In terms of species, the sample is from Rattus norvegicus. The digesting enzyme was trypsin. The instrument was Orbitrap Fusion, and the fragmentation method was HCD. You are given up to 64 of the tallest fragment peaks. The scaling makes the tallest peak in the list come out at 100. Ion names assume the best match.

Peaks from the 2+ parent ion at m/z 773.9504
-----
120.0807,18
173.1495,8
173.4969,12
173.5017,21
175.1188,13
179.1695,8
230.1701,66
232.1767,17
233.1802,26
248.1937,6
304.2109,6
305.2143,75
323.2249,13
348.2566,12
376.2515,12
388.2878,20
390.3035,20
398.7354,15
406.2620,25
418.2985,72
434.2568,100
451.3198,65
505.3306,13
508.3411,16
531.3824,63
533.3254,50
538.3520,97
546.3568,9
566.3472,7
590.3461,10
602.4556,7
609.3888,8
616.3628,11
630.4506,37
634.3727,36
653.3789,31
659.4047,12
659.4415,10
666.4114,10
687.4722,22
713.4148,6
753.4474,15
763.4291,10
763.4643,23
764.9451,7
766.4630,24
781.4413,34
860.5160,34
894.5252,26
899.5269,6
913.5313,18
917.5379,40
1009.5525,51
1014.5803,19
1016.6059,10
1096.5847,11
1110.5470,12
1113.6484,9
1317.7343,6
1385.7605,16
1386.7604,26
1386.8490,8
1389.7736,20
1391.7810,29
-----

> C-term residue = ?
Lysine, symbol K.

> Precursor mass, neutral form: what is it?
The expression (m/z − 1.00728) × 2 evaluates to 1545.886 Da.

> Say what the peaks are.
y1+ +K[+304.2071] 451.32
y2+ +S 538.35
y3+ +D 653.38
y4+ +L 766.46
y5+ +F 913.53
y6+ +T 1014.58
y7+ +V 1113.65
b1+ +[+304.2071]-E 434.26
b2+ +V 533.33
b3+ +T 634.37
b4+ +F 781.44
b5+ +L 894.53
b6+ +D 1009.55
b7+ +S 1096.58
b3-H2O+ 616.36
b4-H2O+ 763.43
a1+ 406.26
a2+ 505.33
a4+ 753.45
parent-H2O++ 764.95
Imm-F 120.08
whole tag 305.21

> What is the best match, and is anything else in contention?
[+304.2071]-EVTFLDSK[+304.2071]
Confidence: high, 99%
Could also be: none found